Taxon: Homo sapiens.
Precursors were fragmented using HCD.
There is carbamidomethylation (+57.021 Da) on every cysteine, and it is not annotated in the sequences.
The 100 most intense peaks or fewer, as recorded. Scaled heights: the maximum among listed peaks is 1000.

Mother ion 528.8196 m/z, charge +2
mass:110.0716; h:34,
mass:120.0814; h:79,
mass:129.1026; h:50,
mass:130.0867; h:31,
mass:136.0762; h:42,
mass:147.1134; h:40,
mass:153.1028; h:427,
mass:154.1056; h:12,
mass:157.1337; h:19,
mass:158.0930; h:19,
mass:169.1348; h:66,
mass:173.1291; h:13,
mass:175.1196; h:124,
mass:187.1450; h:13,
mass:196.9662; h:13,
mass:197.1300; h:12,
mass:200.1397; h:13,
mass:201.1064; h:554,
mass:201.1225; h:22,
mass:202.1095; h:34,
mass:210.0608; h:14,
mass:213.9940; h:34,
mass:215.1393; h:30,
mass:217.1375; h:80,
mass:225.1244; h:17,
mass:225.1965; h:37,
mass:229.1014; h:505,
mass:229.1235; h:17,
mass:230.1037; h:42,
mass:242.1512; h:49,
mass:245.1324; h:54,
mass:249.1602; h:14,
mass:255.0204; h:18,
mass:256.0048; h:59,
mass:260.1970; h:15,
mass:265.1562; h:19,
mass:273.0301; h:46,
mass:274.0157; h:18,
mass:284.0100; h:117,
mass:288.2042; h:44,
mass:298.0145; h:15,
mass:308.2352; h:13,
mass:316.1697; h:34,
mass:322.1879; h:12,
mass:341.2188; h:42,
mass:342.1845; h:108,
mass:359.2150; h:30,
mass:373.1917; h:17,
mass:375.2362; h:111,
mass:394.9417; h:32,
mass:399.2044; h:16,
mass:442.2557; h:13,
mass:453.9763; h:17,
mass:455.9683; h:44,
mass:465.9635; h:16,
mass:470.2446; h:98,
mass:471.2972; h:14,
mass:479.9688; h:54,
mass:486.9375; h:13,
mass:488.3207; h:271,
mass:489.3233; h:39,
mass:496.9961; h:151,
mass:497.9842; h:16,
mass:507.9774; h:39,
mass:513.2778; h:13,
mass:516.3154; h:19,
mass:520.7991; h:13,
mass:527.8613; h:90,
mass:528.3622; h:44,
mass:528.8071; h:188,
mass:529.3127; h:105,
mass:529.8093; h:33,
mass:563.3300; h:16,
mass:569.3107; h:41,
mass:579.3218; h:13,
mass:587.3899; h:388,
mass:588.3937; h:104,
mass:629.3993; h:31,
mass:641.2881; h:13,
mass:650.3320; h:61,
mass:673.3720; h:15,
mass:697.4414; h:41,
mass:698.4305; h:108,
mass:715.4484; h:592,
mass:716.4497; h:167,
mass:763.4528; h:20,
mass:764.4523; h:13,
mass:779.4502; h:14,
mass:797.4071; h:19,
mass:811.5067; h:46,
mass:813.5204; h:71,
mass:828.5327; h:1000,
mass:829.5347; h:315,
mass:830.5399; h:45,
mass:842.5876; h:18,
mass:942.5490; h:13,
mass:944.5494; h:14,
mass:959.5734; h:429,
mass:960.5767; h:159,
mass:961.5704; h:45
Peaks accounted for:
m/z 175.1196: y1
m/z 288.2042: y2
m/z 375.2362: y3
m/z 488.3207: y4
m/z 587.3899: y5
m/z 715.4484: y6
m/z 828.5327: y7
m/z 959.5734: y8
m/z 229.1014: b2
m/z 342.1845: b3
m/z 470.2446: b4
m/z 569.3107: b5
m/z 158.0930: y1-NH3
m/z 471.2972: y4-NH3
m/z 697.4414: y6-H2O
m/z 811.5067: y7-NH3
m/z 942.5490: y8-NH3
m/z 201.1064: a2
m/z 173.1291: int LS-CO
m/z 201.1225: int LS
m/z 217.1375: int ML-CO
m/z 242.1512: int LQ
m/z 245.1324: int ML
m/z 341.2188: int LQV
m/z 373.1917: int MLQ
m/z 202.1095: a2 M+1
m/z 230.1037: b2 M+1
m/z 489.3233: y4 M+1
m/z 588.3937: y5 M+1
m/z 716.4497: y6 M+1
m/z 829.5347: y7 M+1
m/z 830.5399: y7 M+2
m/z 960.5767: y8 M+1
Call: PMLQVLSLR (0.99)
PTMs: none
Formula: C47H85N13O12S
Monoisotopic mass: 1055.6161 Da
Matched intensity: 67%
Backbone bonds with an ion: 8 of 8
Protein's organism: Homo sapiens
Observed mass: 1055.625 Da